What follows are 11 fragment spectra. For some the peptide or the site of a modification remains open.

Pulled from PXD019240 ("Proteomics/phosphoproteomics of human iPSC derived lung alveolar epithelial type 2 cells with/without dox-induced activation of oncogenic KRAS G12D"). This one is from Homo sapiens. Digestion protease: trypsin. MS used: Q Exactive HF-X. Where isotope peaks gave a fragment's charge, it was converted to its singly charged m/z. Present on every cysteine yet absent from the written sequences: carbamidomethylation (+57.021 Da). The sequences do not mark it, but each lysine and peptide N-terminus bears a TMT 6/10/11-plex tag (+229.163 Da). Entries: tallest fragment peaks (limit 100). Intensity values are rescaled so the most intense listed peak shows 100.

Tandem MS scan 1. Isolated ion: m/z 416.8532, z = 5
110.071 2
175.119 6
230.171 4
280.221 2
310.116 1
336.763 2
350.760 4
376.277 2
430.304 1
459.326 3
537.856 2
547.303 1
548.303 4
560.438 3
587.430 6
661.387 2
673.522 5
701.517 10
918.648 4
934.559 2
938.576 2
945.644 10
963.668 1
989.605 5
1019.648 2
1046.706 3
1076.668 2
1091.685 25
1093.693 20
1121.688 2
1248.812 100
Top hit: KISSDLDGHPVPK
Confidence: highly likely
Other candidates: none in contention
Identified fragments: 110.071 = Imm-H, 230.171 = whole tag, 350.760 = b2++, 376.277 = y1+, 587.430 = b1+, 989.605 = b5+

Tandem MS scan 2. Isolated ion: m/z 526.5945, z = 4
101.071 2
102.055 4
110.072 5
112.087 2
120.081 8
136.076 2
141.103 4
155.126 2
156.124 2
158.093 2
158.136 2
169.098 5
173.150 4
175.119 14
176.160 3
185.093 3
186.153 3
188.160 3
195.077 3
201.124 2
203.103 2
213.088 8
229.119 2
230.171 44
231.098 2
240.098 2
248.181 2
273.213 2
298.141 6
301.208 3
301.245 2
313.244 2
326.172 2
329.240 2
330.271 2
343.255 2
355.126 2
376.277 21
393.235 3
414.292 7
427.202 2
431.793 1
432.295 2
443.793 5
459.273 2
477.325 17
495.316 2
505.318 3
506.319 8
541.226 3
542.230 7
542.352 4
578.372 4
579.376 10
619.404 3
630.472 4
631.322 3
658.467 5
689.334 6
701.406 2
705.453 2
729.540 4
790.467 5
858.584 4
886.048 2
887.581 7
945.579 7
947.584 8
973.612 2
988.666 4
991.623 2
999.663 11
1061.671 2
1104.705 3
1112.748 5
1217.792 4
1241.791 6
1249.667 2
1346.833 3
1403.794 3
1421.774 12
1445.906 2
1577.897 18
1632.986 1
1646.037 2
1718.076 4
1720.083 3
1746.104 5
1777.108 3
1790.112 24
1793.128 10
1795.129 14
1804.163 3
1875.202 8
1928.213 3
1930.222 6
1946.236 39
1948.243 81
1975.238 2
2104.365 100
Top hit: AKVELIEKEK
Confidence: highly likely
Other candidates: none in contention
Identified fragments: 102.055 = Imm-E, 230.171 = whole tag, 273.213 = a1+, 301.208 = b1+, 376.277 = y1+, 431.793 = y3++, 443.793 = b4++, 505.318 = y2+, 630.472 = a2+, 658.467 = b2+, 729.540 = a3+, 973.612 = y4-H2O+, 991.623 = y4+, 999.663 = b5+, 1104.705 = y5+, 1112.748 = b6+, 1217.792 = y6+, 1241.791 = b7+, 1346.833 = y7+, 1445.906 = y8+

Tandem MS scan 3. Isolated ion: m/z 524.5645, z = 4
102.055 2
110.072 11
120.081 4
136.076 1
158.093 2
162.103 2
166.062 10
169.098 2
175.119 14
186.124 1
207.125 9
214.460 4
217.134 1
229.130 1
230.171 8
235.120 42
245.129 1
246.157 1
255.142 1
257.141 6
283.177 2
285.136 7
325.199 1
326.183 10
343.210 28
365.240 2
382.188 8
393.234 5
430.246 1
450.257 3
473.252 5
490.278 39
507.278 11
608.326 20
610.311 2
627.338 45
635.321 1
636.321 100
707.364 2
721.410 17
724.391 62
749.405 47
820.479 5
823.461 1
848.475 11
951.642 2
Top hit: SLEGTEAQVFKAK
Confidence: about even
Other candidates: none in contention
Identified fragments: 102.055 = Imm-E, 120.081 = Imm-F, 230.171 = whole tag, 951.642 = y4+

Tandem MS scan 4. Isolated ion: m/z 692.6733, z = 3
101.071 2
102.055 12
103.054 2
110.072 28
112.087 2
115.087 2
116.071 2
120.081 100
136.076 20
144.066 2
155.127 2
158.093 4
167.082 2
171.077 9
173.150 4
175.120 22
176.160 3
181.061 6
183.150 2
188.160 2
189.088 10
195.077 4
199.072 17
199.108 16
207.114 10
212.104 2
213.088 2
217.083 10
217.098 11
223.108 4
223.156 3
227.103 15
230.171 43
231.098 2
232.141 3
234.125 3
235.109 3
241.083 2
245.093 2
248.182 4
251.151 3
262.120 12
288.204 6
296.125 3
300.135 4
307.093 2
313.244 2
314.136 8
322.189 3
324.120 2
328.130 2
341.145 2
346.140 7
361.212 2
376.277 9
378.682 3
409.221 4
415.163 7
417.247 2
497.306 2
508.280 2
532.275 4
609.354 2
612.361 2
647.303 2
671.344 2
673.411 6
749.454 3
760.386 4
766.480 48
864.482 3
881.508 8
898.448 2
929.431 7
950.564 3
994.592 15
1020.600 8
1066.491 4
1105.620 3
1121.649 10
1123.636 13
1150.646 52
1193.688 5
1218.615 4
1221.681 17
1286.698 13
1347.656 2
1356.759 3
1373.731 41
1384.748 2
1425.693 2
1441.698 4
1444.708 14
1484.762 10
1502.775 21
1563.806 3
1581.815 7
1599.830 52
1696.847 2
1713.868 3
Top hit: MFYEEHLHLDDEIR
Confidence: almost certain
Other candidates: none in contention
Identified fragments: 102.055 = Imm-E, 110.072 = Imm-H, 112.087 = Imm-R-NH3, 120.081 = Imm-F, 136.076 = Imm-Y, 158.093 = y1-NH3+, 175.120 = y1+, 230.171 = whole tag, 288.204 = y2+, 361.212 = b1+, 417.247 = y3+, 508.280 = b2+, 532.275 = y4+, 647.303 = y5+, 671.344 = b3+, 760.386 = y6+, 929.431 = b5+, 1066.491 = b6+

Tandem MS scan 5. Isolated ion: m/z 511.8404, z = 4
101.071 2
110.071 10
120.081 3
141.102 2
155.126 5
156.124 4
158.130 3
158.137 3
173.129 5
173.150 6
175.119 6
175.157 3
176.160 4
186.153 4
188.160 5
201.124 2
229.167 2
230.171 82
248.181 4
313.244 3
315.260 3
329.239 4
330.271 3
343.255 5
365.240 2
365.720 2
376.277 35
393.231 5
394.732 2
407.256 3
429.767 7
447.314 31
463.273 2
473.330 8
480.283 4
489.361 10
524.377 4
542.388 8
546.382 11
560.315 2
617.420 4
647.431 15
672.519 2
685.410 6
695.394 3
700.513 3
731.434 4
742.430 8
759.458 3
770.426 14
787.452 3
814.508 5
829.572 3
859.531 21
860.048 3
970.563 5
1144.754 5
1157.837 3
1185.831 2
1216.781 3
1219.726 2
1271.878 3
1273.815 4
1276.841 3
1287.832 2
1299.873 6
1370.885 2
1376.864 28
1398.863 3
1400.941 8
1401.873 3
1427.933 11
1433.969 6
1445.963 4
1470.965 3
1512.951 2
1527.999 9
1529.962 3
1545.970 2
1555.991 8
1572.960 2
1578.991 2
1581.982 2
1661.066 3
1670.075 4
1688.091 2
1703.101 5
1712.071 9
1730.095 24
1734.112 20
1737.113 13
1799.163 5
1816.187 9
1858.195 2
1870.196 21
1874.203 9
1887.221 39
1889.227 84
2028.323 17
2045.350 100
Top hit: LKQKNQQLK
Confidence: highly likely
Other candidates: none in contention
Identified fragments: 101.071 = Imm-Q, 230.171 = whole tag, 315.260 = a1+, 343.255 = b1+, 376.277 = y1+, 489.361 = y2+, 617.420 = y3+, 672.519 = a2+, 700.513 = b2+, 1157.837 = a4+, 1185.831 = b4+, 1216.781 = y6+, 1271.878 = a5+, 1299.873 = b5+, 1427.933 = b6+, 1527.999 = a7+, 1555.991 = b7+

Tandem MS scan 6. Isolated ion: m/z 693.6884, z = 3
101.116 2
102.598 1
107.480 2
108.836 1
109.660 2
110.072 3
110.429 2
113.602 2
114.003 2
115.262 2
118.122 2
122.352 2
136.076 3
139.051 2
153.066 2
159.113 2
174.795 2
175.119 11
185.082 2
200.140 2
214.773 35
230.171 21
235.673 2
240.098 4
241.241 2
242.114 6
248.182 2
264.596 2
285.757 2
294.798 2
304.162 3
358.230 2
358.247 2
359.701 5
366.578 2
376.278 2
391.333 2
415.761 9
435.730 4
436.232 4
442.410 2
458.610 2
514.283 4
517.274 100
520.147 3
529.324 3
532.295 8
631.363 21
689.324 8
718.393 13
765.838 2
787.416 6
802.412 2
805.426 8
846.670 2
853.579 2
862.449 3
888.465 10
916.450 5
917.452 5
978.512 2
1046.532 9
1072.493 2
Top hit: QSSVSSTASVNLGDPGSTR
Confidence: almost certain
Other candidates: none in contention
Identified fragments: 175.119 = y1+, 230.171 = whole tag, 242.114 = internal-PGS, 358.230 = b1+, 514.283 = b3-H2O+, 517.274 = y5+, 532.295 = b3+, 631.363 = b4+, 689.324 = y7+, 718.393 = b5+, 787.416 = b6-H2O+, 802.412 = y8+, 805.426 = b6+, 888.465 = b7-H2O+, 916.450 = y9+, 917.452 = y9+ isotope, 1046.532 = b9-H2O+

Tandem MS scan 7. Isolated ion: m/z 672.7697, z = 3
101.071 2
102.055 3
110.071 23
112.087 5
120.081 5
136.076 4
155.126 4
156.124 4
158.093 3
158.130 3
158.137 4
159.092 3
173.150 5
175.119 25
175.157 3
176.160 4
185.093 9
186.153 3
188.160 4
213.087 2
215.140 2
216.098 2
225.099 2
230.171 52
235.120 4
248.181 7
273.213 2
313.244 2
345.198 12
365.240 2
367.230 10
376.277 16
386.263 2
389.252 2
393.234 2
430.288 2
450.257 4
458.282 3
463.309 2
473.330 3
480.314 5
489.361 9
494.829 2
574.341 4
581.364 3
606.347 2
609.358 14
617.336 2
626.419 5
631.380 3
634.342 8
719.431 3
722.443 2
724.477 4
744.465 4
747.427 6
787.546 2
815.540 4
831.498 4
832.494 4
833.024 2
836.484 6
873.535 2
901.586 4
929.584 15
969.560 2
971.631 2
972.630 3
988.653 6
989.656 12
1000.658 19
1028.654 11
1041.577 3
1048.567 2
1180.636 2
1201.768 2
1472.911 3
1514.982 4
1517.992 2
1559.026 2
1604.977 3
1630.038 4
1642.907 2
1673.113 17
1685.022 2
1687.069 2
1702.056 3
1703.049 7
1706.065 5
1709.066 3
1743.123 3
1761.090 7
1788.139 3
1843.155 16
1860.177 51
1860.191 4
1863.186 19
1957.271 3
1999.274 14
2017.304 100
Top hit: DIKNVPFKIVR
Confidence: highly likely
Other candidates: none in contention
Identified fragments: 112.087 = Imm-R-NH3, 120.081 = Imm-F, 158.093 = y1-NH3+, 175.119 = y1+, 230.171 = whole tag, 345.198 = b1+, 430.288 = a2+, 458.282 = b2+, 494.829 = y6++, 787.546 = a3+, 815.540 = b3+, 901.586 = a4+, 929.584 = b4+, 971.631 = y6-NH3+, 988.653 = y6+, 1000.658 = a5+, 1028.654 = b5+, 1201.768 = y8+, 1559.026 = y9+, 1630.038 = b8+, 1743.123 = b9+

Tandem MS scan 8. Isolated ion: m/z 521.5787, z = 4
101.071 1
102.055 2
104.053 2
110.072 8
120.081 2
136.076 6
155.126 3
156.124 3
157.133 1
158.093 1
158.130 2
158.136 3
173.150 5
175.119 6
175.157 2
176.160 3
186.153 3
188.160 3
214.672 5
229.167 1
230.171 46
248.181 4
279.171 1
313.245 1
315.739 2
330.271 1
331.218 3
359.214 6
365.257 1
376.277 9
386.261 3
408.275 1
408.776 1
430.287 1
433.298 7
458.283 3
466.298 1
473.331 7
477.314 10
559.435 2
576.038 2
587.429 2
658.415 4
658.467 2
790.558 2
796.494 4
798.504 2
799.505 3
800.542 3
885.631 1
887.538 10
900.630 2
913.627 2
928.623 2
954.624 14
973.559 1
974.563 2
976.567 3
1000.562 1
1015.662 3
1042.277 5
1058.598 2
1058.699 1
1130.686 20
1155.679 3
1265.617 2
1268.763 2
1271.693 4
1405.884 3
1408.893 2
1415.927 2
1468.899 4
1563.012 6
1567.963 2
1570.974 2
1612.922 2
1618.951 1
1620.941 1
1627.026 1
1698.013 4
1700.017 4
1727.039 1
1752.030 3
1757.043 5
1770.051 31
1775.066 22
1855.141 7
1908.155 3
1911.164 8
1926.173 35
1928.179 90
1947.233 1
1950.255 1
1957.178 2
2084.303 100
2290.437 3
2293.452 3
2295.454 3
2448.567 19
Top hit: EVKLSDYKGK
Confidence: highly likely
Other candidates: none in contention
Identified fragments: 102.055 = Imm-E, 136.076 = Imm-Y, 230.171 = whole tag, 331.218 = a1+, 359.214 = b1+, 376.277 = y1+, 408.275 = b3++, 408.776 = b3++ isotope, 430.287 = a2+, 433.298 = y2+, 458.283 = b2+, 477.314 = y4++, 790.558 = y3+, 900.630 = a4+, 928.623 = b4+, 1015.662 = b5+, 1130.686 = b6+, 1155.679 = y6+, 1268.763 = y7+

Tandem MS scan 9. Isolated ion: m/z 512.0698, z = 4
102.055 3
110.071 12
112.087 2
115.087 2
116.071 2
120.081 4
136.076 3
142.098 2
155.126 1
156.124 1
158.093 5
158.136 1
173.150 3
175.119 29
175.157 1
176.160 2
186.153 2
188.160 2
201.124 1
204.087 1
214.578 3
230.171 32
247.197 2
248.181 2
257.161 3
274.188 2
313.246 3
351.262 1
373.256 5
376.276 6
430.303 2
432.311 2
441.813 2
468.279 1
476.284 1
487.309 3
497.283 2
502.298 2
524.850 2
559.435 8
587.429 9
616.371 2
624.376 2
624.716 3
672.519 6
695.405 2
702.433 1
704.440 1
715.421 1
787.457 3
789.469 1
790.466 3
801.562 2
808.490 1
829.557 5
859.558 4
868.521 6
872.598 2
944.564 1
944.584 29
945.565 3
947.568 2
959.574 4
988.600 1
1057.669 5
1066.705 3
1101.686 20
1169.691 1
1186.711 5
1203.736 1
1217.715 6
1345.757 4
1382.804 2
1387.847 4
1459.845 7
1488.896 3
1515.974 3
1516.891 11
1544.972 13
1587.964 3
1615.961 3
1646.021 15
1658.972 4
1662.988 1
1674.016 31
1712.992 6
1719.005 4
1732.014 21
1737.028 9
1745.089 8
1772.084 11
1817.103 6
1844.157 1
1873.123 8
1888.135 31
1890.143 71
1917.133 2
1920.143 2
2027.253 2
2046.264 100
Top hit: KIEDLEKEVVR
Confidence: almost certain
Other candidates: none in contention
Identified fragments: 102.055 = Imm-E, 112.087 = Imm-R-NH3, 158.093 = y1-NH3+, 175.119 = y1+, 230.171 = whole tag, 257.161 = y2-NH3+, 274.188 = y2+, 373.256 = y3+, 502.298 = y4+, 559.435 = a1+, 587.429 = b1+, 672.519 = a2+, 715.421 = internal-DLEK, 801.562 = a3+, 829.557 = b3+, 859.558 = y5+, 944.584 = b4+, 988.600 = y6+, 1057.669 = b5+, 1101.686 = y7+, 1169.691 = b6-NH3+, 1186.711 = b6+, 1345.757 = y9+, 1772.084 = b9+

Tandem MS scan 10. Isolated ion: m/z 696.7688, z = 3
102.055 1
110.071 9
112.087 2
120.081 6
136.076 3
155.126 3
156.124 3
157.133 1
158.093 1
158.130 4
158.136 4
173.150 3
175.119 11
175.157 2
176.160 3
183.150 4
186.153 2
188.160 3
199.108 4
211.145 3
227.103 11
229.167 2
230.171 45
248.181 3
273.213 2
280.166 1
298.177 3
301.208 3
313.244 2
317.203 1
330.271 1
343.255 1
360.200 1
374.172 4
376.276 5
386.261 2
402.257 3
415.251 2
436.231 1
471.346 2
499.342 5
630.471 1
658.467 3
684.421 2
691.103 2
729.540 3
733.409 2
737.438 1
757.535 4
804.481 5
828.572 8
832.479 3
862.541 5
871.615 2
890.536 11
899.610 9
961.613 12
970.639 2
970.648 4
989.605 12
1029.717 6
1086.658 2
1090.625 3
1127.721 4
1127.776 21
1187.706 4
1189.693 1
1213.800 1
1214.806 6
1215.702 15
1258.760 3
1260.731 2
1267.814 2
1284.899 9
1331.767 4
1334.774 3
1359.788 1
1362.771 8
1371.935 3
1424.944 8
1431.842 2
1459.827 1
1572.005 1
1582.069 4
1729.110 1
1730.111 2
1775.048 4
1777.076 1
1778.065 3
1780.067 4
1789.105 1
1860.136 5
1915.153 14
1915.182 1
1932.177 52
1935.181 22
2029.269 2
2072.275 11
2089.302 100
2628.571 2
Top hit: AKVAAVEMLKGQR
Confidence: highly likely
Other candidates: none in contention
Identified fragments: 102.055 = Imm-E, 112.087 = Imm-R-NH3, 158.093 = y1-NH3+, 175.119 = y1+, 230.171 = whole tag, 273.213 = a1+, 301.208 = b1+, 360.200 = y3+, 630.471 = a2+, 658.467 = b2+, 729.540 = a3+, 757.535 = b3+, 828.572 = b4+, 871.615 = a5+, 899.610 = b5+, 1090.625 = y7+, 1127.721 = b7+, 1189.693 = y8+, 1258.760 = b8+, 1260.731 = y9+, 1331.767 = y10+, 1729.110 = b10+, 1730.111 = b10+ isotope

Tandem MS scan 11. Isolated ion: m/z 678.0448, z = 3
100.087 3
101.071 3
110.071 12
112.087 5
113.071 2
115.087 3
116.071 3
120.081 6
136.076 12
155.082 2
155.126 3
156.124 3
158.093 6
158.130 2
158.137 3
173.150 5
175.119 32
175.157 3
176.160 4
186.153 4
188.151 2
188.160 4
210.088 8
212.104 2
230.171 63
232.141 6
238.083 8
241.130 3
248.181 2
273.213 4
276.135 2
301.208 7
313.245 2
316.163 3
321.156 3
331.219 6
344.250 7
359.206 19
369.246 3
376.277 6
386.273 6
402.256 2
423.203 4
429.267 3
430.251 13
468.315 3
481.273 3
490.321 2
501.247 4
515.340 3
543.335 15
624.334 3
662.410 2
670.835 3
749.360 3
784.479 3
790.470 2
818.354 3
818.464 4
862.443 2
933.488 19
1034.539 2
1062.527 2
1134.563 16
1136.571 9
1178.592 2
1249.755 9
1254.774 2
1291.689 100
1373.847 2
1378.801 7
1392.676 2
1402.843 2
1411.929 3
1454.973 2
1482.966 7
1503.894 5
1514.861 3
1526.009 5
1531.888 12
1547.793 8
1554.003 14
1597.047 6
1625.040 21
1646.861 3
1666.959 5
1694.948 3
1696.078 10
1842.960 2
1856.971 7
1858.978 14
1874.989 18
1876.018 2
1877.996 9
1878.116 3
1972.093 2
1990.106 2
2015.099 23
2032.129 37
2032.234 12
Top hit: RVPFKQGMEYYR
Confidence: highly likely
Other candidates: none in contention
Identified fragments: 101.071 = Imm-Q, 112.087 = Imm-R-NH3, 120.081 = Imm-F, 136.076 = Imm-Y, 158.093 = y1-NH3+, 175.119 = y1+, 230.171 = whole tag, 321.156 = y2-NH3+, 386.273 = b1+, 468.315 = b2-NH3+, 501.247 = y3+, 818.354 = y6+, 1254.774 = b7-NH3+, 1402.843 = b8+, 1503.894 = a9+, 1514.861 = b9-NH3+, 1531.888 = b9+, 1547.793 = y10+, 1646.861 = y11+, 1666.959 = a10+, 1694.948 = b10+, 2032.129 = parent+